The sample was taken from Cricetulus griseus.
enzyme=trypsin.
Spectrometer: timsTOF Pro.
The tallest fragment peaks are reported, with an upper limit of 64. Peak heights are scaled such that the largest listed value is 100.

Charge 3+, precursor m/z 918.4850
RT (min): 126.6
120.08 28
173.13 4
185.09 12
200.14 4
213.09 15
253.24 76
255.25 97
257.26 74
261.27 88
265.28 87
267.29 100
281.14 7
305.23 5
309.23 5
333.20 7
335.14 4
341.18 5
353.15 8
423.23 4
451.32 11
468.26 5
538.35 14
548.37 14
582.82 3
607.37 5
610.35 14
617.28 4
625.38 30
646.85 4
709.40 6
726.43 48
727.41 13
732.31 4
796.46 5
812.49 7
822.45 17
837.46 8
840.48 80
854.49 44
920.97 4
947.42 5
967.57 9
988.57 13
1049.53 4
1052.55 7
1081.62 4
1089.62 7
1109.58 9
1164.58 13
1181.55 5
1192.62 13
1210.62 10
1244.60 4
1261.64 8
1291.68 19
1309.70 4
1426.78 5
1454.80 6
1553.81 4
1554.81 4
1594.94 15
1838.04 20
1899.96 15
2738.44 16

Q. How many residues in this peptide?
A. It has 20 residues.

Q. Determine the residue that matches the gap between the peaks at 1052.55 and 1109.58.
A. The gap is 57.03, which matches glycine (G), residue mass 57.02.

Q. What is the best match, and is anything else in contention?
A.
  [TMTpro]-YTGTLPDGTVFDTNIQTSSK[TMTpro], probability 99%

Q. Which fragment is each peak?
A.
| m/z | ion |
|---|---|
| 120.08 | Imm-F |
| 451.32 | y1 |
| 538.35 | y2 |
| 607.37 | y3-H2O |
| 625.38 | y3 |
| 726.43 | y4 |
| 812.49 | a5 |
| 837.46 | y5-NH3 |
| 840.48 | b5 |
| 854.49 | y5 |
| 967.57 | y6 |
| 1052.55 | b7 |
| 1081.62 | y7 |
| 1109.58 | b8 |
| 1192.62 | b9-H2O |
| 1210.62 | b9 |
| 1291.68 | b10-H2O |
| 1309.70 | b10 |
| 1899.96 | b15 |

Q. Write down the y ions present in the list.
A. y1, y2, y3, y4, y5, y6 and y7.

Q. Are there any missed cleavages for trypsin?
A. No, none.